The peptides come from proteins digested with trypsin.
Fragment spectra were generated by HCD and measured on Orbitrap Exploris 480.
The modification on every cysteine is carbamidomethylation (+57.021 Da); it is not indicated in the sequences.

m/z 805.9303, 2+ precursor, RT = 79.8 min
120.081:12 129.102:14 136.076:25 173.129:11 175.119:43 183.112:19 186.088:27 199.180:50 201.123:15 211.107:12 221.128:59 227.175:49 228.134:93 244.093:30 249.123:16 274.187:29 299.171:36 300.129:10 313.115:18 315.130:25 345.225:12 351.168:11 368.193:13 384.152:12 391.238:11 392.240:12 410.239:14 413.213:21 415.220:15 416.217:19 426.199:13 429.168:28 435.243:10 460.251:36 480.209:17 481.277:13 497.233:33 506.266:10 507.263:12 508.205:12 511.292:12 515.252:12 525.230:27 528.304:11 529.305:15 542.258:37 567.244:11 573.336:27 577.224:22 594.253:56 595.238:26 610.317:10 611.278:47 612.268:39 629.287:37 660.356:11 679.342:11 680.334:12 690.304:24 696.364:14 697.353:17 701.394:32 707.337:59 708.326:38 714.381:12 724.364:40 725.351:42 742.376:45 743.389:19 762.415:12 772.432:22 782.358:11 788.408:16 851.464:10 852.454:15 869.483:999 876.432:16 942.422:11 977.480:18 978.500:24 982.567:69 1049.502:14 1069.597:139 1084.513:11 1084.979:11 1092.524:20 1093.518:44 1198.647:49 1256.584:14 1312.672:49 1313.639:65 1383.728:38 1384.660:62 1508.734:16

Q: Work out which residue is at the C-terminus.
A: The residue is arginine (R).

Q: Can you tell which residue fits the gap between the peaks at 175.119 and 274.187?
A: Delta = 99.068; match: valine (V) (residue mass 99.068).

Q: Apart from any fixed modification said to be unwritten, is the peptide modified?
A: No, none to report.

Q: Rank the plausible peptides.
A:
1. LNANESIPAGAIGEVR - high

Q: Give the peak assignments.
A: 173.13 int SI-28; 175.12 y1; 183.11 int SI-18; 186.09 int NA; 201.12 int SI; 211.11 b2-17; 228.13 b2; 244.09 int NE; 274.19 y2; 299.17 b3; 300.13 int NAN; 315.13 int ANE; 410.24 int PAGAI; 413.21 b4; 435.24 y9^2; 460.25 y4; 525.23 b5-17; 542.26 b5; 573.34 y5; 611.28 b6-18; 612.27 b6-17; 629.29 b6; 701.39 y7; 714.38 a7; 724.36 b7-18; 725.35 b7-17; 742.38 b7; 772.43 y8; 852.45 y9-17; 869.48 y9; 982.57 y10; 1069.60 y11; 1198.65 y12; 1383.73 y14

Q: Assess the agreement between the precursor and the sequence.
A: The calculated m/z is 805.9285, so the error is +2.3 ppm.

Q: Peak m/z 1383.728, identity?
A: What appears at m/z 1383.728 is y14, namely the last 14 residues (ANESIPAGAIGEVR), charge 1+.